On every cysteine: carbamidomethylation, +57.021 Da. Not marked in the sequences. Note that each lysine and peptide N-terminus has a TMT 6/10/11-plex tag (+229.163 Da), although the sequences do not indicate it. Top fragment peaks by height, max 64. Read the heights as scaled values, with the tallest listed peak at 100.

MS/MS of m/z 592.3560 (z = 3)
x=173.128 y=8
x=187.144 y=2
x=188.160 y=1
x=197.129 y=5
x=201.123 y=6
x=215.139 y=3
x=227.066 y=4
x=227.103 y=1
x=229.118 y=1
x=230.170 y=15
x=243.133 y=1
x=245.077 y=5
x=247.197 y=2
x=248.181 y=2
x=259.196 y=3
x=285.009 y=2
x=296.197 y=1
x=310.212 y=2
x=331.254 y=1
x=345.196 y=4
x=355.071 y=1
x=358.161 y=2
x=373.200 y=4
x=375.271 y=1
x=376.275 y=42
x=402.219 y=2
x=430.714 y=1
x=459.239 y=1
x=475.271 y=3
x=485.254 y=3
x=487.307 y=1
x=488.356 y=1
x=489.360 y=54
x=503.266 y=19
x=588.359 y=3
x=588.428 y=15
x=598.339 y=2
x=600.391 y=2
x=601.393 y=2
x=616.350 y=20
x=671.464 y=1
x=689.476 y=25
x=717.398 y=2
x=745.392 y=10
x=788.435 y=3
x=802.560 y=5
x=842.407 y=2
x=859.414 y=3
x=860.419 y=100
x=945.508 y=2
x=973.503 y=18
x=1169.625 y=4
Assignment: DGTIEDIITVLK
Estimated probability: 0.99
Calculated mass: 1774.0494 Da
Explained intensity: 92%
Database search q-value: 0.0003
From protein: Formin-like protein 3 (FMNL3, Q8IVF7)
Observed mass: 1774.046 Da
Order not shown by the fragments: none
Assigned peaks: int(TV-CO) 173.128 | int(TI-CO) 187.144 | int(TI-H2O) 197.129 | int(TV) 201.123 | int(TI) 215.139 | int(ED-H2O) 227.066 | int(DI) 229.118 | intact tag 230.170 | int(IE) 243.133 | int(ED) 245.077 | b1 345.196 | int(IED) 358.161 | y1 376.275 | b2 402.219 | a3 475.271 | b3-H2O 485.254 | y2 489.360 | b3 503.266 | a4 588.359 | y3 588.428 | b4-H2O 598.339 | b4 616.350 | y4-H2O 671.464 | y4 689.476 | a5 717.398 | b5 745.392 | y5 802.560 | b6-H2O 842.407 | b6 860.419 | a7 945.508 | b7 973.503 | b9-H2O 1169.625

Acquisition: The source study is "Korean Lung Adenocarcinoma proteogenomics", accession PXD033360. The biological source of the sample is Homo sapiens. Recorded for this sample: material: lung tissue; clinical group: never-smoker lung adenocarcinoma without EGFR or ALK alteration; extract: tryptic peptides, high-pH reversed-phase fraction, global proteome; fraction: 22. Proteins were proteolysed with trypsin. Which instrument and fragmentation? Q Exactive and HCD.